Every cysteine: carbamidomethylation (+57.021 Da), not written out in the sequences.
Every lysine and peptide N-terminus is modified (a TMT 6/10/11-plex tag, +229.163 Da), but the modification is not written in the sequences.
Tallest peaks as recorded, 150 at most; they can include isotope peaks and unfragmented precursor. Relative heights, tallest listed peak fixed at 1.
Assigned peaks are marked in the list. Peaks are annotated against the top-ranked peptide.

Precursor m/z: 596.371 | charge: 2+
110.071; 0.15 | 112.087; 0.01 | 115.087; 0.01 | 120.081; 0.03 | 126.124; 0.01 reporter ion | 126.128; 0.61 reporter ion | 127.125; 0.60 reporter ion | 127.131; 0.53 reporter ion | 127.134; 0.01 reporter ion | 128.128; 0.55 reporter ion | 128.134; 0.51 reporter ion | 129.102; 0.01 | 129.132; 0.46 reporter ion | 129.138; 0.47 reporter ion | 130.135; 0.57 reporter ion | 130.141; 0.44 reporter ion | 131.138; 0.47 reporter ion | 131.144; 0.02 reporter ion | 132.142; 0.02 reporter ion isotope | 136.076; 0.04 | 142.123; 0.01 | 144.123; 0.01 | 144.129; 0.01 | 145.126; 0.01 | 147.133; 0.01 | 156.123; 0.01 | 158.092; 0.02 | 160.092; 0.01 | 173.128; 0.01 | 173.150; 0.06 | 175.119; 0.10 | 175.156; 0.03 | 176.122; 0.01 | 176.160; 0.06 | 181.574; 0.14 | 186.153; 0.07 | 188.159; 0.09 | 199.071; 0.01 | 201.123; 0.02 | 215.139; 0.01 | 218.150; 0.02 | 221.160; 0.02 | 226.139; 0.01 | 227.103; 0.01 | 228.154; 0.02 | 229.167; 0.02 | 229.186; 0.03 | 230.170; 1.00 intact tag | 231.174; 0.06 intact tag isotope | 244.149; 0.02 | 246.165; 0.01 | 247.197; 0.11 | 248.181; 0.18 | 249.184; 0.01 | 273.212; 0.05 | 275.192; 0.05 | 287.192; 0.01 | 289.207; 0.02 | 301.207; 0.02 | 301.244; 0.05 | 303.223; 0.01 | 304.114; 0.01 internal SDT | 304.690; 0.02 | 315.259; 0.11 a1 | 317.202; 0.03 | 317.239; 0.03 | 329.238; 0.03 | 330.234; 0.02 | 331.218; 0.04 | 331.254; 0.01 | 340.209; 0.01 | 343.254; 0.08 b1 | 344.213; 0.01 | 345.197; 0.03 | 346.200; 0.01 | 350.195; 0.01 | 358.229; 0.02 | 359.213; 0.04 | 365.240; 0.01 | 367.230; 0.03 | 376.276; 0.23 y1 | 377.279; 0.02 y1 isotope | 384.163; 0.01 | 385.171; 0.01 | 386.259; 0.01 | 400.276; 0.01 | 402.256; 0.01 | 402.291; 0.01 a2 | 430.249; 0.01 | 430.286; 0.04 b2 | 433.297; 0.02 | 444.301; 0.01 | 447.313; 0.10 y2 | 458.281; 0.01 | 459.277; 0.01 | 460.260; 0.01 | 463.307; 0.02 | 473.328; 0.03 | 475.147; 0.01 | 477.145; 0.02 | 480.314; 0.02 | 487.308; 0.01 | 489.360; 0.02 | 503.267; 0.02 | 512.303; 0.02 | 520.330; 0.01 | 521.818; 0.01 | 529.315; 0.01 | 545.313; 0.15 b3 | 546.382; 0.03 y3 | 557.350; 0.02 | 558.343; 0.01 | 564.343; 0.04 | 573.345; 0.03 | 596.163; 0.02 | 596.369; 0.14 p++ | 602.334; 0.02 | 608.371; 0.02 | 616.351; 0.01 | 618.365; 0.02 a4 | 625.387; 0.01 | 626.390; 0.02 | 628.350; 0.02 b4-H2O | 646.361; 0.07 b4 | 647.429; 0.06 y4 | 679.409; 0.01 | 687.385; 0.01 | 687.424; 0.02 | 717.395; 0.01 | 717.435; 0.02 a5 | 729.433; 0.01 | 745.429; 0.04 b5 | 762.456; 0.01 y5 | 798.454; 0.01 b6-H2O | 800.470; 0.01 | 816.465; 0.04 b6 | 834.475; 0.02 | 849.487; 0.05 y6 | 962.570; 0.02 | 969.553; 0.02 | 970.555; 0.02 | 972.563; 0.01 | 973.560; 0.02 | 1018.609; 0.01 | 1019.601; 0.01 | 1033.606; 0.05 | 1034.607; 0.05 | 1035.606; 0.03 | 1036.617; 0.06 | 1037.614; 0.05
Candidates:
- ISDTVAK - 0.99
Modifications: only the fixed ones
Formula: C47[13C]8H96N10[15N]2O16
Calculated mass: 1190.7276 Da
Matched intensity: 72%
Bond coverage: 6 of 6
Organism: Mus musculus
Observed mass: 1190.727 Da
Order not fixed by the main ion series: none

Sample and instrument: Derived from Mus musculus. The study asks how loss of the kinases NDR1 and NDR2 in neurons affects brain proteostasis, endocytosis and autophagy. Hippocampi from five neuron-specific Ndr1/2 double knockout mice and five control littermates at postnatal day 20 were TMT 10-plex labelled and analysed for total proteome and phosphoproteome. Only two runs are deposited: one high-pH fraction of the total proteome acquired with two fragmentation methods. Experimental condition: strain: C57BL/6J background; material: hippocampus; time: postnatal day 20; extract: total proteome (phospho-enrichment flow-through), high-pH reversed-phase fraction; tmt mix: 5 control and 5 Ndr1/2 double knockout hippocampi; fraction: high-pH fraction 4. Proteins were subjected to digestion with trypsin. Spectra were recorded on Orbitrap Eclipse using HCD fragmentation.